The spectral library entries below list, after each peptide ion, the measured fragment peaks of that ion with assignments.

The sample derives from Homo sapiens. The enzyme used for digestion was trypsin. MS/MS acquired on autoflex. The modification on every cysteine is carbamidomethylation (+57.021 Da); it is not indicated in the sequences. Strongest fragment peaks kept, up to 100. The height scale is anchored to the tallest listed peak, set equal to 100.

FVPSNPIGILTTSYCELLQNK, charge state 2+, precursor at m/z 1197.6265
```text
[202.122,6%]
[270.142,7%]
[288.116,8%]
[299.132,4%]
[317.159,3%]
[376.223,4%]
[382.207,5%] "internal NPIG"
[389.211,17%] "y3+"
[393.057,2%]
[446.209,5%]
[477.261,7%]
[494.323,7%]
[500.262,6%]
[503.301,3%]
[509.279,6%]
[527.250,8%]
[527.261,7%] "b5-H2O+"
[541.286,5%]
[544.219,9%]
[545.290,6%]
[559.282,5%]
[584.319,8%]
[642.335,6%] "b6+"
[648.290,5%]
[663.340,5%]
[680.380,4%]
[684.352,7%]
[686.455,3%]
[707.383,4%]
[727.403,6%] "y6-NH3+"
[727.424,5%]
[728.412,7%]
[744.656,5%]
[745.431,5%]
[755.410,4%] "b7+"
[755.423,9%]
[756.416,8%]
[777.426,8%]
[787.386,5%]
[793.449,6%]
[813.402,4%]
[824.173,3%]
[826.444,9%]
[849.378,6%]
[858.492,4%]
[893.501,2%]
[903.471,10%]
[905.463,8%]
[906.441,6%]
[908.504,7%] "b9-NH3+"
[910.516,3%]
[925.494,18%] "y16++"
[926.510,4%]
[978.506,6%]
[983.027,7%]
[991.891,3%]
[999.014,6%]
[1033.524,4%]
[1035.046,10%]
[1038.602,9%] "b10+"
[1039.622,11%]
[1040.596,3%]
[1066.559,5%]
[1074.053,7%]
[1074.552,100%] "y19++"
[1075.092,8%]
[1075.460,2%]
[1077.043,7%]
[1077.634,7%]
[1088.397,4%]
[1100.489,3%]
[1113.712,3%]
[1115.435,2%]
[1125.087,4%]
[1125.611,5%]
[1140.646,4%]
[1146.594,9%]
[1154.536,8%] "y9+"
[1155.555,7%]
[1175.050,5%]
[1175.607,8%]
[1188.598,10%] "prec-H2O++"
[1199.665,5%]
[1200.146,12%]
[1207.579,4%]
[1222.731,3%]
[1231.568,4%]
[1255.602,3%] "y10+"
[1260.363,13%]
[1327.729,7%] "b13+"
[1358.647,7%]
[1384.668,6%]
[1405.759,3%]
[1469.721,4%] "y12+"
[1470.731,5%] "y12+ isotope"
[1474.794,6%]
[1486.802,5%]
[1506.724,8%]
[1584.804,3%]
[1640.829,7%]
```
Estimated confidence: 99%